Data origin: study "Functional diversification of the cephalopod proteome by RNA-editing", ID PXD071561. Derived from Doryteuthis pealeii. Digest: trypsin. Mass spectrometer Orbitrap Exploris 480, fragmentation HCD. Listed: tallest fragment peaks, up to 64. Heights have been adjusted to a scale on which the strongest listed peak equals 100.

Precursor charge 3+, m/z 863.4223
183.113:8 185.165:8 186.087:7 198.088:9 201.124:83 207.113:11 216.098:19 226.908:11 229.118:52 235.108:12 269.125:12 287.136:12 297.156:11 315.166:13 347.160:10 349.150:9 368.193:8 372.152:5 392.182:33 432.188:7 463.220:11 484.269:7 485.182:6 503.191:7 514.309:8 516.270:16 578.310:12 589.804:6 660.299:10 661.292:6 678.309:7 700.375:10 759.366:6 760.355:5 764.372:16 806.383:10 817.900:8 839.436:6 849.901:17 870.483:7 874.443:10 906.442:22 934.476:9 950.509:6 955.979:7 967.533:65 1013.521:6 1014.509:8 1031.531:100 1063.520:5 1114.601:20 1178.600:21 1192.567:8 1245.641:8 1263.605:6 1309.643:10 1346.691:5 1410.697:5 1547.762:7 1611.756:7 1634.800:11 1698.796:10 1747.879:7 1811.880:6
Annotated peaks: y4 (578.31); y6 +AD (764.37); y8 +GI (934.48); y9 +P (1031.53); y9++ (516.27); y10 +F (1178.60); y10++ (589.80); y11 +M (1309.64); y12 +T (1410.70); y15 +GGS (1611.76); y15++ (806.38); y16 +S (1698.80); y16++ (849.90); y17 +L (1811.88); y17++ (906.44); y18++ +V (955.98); y20++ +NT (1063.52); b2 +DL (229.12); b3 +Y (392.18); b4 +A (463.22); b6 +NT (678.31); y4-CH4SO (514.31); y6-CH4SO (700.38); y8-CH4SO (870.48); y9-CH4SO (967.53); y9-H2O (1013.52); y9-NH3 (1014.51); y9-CH4SO++ (484.27); y10-CH4SO (1114.60); y11-CH4SO (1245.64); y12-CH4SO (1346.69); y15-CH4SO (1547.76); y16-CH4SO (1634.80); y16-CH4SO++ (817.90); y17-CH4SO (1747.88); y17-CH4SO++ (874.44); b6-H2O (660.30); b7-H2O (759.37); b7-NH3 (760.36); a2 (201.12); int(AN) (186.09); int(NT-H2O) (198.09); int(YA-CO) (207.11); int(NT) (216.10); int(YA) (235.11); int(ANT-H2O) (269.13); int(ANT) (287.14); int(NTV-H2O) (297.16); int(NTV) (315.17); int(YAN) (349.15)
Candidate sequences:
1. DLYANTVLSGGSTMFPGIADRM[Oxidation]QK (very high, 99%)
Chemical formula: C111H178N30O37S2
Calculated mass: 2587.2411 Da
Error: +1.5 ppm
Matched intensity: 89%
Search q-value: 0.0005